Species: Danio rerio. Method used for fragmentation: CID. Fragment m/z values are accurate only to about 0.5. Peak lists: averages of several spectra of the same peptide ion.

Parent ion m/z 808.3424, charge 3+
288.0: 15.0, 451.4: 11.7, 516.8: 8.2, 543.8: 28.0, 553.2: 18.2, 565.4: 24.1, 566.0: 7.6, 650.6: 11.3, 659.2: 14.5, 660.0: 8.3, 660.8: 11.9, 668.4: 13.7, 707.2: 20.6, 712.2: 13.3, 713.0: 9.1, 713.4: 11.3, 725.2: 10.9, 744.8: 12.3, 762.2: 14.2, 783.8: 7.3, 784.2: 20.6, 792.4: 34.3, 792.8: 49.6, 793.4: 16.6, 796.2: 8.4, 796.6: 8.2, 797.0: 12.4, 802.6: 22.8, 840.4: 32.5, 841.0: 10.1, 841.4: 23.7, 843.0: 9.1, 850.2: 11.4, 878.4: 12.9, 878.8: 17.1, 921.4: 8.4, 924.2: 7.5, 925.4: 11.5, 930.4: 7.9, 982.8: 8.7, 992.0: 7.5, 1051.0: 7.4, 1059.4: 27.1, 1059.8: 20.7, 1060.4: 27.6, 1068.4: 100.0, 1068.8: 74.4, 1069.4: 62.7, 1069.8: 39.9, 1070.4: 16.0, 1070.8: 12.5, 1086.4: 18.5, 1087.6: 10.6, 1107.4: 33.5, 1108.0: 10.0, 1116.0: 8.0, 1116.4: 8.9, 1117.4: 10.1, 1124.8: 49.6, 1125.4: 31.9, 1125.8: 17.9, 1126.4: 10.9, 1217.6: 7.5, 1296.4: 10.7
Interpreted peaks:
451.4,y(3)
565.4,y(4)
712.2,y(5)
1086.4,y(8)
543.8,y(8)++
792.8,y(13)++
850.2,y(14)++
878.8,y(15)++
288.0,b(3)
668.4,b(7)
725.2,b(8)
840.4,b(9)
1107.4,b(12)
1124.8,b(21)++
1116.0,b(21)-H2O++
1059.4,b(20)-H2O++ or y(19)-H2O++
1068.4,b(20)++ or y(19)++
802.6,prec-H2O+++
1087.6,y(8) M+1
Leading candidate: DGDPGPEGDPGLTEC(cam)DVM(ox)NYIR
How sure: highly likely
Mods: carbamidomethylation on C15 and oxidation on M18
Molecular formula: C99H151N27O40S2
Matched intensity: 40%
Order taken from the database: D1-D3, P4-E7, P10-L12, T13-E14, C15-V17, Y20-I21